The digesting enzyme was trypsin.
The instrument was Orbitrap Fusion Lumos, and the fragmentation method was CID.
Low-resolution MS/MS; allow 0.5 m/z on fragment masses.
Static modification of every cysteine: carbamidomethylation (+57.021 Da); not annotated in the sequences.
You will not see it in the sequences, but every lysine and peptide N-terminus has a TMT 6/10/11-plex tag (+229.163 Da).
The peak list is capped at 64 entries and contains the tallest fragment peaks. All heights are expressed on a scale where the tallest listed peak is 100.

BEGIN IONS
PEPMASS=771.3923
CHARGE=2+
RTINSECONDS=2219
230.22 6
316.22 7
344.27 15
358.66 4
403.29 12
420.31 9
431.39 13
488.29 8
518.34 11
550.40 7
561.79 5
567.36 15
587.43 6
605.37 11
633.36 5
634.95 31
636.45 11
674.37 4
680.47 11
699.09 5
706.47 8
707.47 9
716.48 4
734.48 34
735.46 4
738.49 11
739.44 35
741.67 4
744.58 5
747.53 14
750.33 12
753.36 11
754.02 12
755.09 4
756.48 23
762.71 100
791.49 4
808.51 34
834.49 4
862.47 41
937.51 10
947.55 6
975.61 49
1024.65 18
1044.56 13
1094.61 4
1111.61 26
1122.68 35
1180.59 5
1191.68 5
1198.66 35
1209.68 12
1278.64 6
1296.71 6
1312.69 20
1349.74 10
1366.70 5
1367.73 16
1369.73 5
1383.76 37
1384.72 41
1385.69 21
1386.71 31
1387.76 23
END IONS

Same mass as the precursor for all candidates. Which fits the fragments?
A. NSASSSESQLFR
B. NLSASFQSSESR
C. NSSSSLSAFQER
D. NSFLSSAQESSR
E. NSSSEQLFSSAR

Answer E: NSSSEQLFSSAR. Compare the matched b and y ions: 5 for A, 4 for B, 9 for C, 5 for D and 19 for E.

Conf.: 99%
Peak assignments:
344.27 b1
403.29 a2 or y4-NH3
420.31 y4
431.39 b2
518.34 b3
550.40 y5-NH3
567.36 y5
587.43 b4-H2O
605.37 b4
680.47 y6
706.47 a5
716.48 b5-H2O
734.48 b5
735.46 b5 M+1
762.71 prec-H2O²⁺
791.49 y7-NH3
808.51 y7
834.49 a6
862.47 b6
937.51 y8
947.55 a7
975.61 b7
1024.65 y9
1111.61 y10
1122.68 b8
1180.59 y11-H2O
1191.68 b9-H2O
1198.66 y11
1209.68 b9
1278.64 b10-H2O
1296.71 b10
1349.74 b11-H2O
1367.73 b11